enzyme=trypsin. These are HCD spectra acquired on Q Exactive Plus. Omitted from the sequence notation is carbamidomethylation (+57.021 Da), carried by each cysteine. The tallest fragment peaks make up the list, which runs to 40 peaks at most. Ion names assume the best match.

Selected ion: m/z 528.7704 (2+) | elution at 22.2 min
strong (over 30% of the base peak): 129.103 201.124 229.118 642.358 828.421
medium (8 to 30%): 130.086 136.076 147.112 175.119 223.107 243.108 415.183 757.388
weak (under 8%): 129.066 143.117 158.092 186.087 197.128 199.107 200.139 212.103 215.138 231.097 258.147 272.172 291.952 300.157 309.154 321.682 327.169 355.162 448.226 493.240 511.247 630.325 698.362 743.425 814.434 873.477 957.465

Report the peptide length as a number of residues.
Length: 9 residues.

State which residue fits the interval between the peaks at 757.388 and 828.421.
They sit 71.033 apart, and that matches alanine (A) (residue mass 71.037).

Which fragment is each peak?
- 175.119: y1
- 642.358: y5
- 321.682: y5^2+
- 757.388: y6
- 828.421: y7
- 957.465: y8
- 229.118: b2
- 300.157: b3
- 415.183: b4
- 158.092: y1-NH3
- 201.124: a2
- 355.162: internal-PEQ

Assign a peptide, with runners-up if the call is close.
VEADPEQLR, probability 99%

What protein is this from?
Beta-ureidopropionase (pyd3, Q964D8), residues 62 to 70.

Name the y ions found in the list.
y1, y5, y6, y7 and y8.